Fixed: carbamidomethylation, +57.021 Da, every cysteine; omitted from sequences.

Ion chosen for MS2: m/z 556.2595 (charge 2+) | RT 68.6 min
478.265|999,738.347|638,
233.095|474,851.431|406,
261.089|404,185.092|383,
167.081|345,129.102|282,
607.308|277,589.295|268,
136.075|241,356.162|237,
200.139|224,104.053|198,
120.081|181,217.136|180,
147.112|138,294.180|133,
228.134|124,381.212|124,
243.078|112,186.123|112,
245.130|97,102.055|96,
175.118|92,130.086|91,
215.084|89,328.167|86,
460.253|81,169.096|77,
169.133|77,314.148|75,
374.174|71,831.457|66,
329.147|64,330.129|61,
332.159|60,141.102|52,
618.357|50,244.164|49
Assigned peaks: y1+ at 147.112; y2+ at 294.180; y3+ at 381.212; y4+ at 478.265; y5+ at 607.308; y6+ at 738.347; y7+ at 851.431; b2+ at 261.089; b3+ at 374.174; y1-H2O+ at 129.102; y1-NH3+ at 130.086; y4-H2O+ at 460.253; y5-H2O+ at 589.295; b2-H2O+ at 243.078; b3-H2O+ at 356.162; a1+ at 102.055; a2+ at 233.095; internal PS-H2O at 167.081; internal PS at 185.092; internal MI-CO at 217.136; internal MI at 245.130; internal PSF-H2O at 314.148; internal PSF at 332.159; immonium M at 104.053; immonium F at 120.081
Candidates, best first:
1) EMIMEPSFK, 99%
Modified residues: none; Mass error: -4.1 ppm; Bond coverage: 7 of 8; Measured neutral mass: 1110.504 Da

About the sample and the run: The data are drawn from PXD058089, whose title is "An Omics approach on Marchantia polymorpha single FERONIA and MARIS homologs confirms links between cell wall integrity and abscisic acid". Source organism: Marchantia polymorpha. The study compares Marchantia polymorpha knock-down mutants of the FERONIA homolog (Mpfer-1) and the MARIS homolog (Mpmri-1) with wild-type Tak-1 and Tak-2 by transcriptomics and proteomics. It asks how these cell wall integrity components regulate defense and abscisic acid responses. Recorded for this sample: run type: fraction series; material: thallus with rhizoids; pooled conditions: Tak-1, Tak-2, Mpfer-1, Mpmri-1; extract: strong cation exchange fractionation; fraction: SCX fraction 5. The sample was digested using trypsin. The fragmentation method was HCD, and the measurements were made on Q Exactive Plus.